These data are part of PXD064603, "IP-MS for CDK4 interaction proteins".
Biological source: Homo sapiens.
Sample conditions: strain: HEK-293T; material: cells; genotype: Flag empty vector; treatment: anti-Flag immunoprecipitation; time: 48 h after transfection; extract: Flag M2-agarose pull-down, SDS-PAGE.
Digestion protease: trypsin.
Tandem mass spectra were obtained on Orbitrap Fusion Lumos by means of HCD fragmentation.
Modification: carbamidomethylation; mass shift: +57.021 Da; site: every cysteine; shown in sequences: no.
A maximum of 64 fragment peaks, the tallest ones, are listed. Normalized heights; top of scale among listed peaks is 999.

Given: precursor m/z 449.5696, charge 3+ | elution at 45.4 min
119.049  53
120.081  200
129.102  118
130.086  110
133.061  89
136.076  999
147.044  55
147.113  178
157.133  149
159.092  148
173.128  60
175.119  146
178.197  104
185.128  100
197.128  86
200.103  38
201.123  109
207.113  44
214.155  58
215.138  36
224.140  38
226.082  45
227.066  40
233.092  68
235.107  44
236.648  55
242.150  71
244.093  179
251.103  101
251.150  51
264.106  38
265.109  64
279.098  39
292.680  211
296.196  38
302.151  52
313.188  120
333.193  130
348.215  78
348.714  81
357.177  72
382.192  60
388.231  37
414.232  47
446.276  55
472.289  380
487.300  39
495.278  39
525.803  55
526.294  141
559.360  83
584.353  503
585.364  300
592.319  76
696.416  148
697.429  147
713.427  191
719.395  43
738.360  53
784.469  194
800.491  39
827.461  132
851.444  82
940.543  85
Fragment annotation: 147.113 [y1 +K], 333.193 [y2 +W], 446.276 [y3 +L], 559.360 [y4 +L], 696.416 [y5 +H], 348.714 [y5²⁺], 827.461 [y6 +M], 414.232 [y6²⁺], 940.543 [y7 +L], 592.319 [y9²⁺ +DQ], 279.098 [b2 +YD], 129.102 [y1-H2O], 130.086 [y1-NH3], 526.294 [y8-NH3²⁺], 251.103 [a2], 357.177 [DQL internal], 382.192 [LMH internal], 495.278 [LMHL internal], 136.076 [imm. Y], 159.092 [imm. W]
Candidate: YDQLMHLLWK
ID confidence: 99%
Mods: none
Molecular formula: C64H95N15O15S
Intensity explained: 38%
Bond coverage: 9 of 9
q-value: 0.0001
Species: Homo sapiens
Residues whose order the peaks leave open: none